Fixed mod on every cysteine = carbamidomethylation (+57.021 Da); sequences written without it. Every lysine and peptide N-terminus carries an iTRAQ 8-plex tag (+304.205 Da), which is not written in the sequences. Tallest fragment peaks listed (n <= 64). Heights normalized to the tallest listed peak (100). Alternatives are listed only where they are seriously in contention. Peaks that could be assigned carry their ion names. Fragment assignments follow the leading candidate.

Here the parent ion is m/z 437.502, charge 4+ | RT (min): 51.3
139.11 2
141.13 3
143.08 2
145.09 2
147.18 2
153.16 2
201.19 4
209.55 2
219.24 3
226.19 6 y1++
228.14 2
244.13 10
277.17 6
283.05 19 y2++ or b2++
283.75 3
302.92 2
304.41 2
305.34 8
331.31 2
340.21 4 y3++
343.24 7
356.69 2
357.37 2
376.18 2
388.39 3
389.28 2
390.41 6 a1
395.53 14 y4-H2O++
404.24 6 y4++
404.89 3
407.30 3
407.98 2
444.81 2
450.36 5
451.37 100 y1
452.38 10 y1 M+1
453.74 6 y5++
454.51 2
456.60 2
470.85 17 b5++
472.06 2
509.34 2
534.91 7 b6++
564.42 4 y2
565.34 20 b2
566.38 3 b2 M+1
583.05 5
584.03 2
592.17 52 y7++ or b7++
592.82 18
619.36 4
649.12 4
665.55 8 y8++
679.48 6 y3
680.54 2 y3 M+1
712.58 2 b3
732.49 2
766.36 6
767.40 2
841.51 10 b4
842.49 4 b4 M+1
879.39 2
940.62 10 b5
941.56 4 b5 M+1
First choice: IM[Oxidation]FEVQDLK
Certainty: firm, 99%
Chemical formula: C65[13C]14H131N17[15N]2O22S
Calculated mass: 1745.9847 Da
Intensity explained: 69%
Bond coverage: 8 of 8
Observed mass: 1745.979 Da
Order not shown by the fragments: none

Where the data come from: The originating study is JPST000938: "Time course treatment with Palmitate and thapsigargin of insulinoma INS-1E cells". Species: Rattus rattus. Conditions of this sample: material: INS-1E insulinoma cells; strain: INS-1E. The proteins were cleaved with trypsin. The mass spectrometer used was LTQ Orbitrap Velos, with CID as the fragmentation method. Fragment m/z values are accurate only to about 0.5.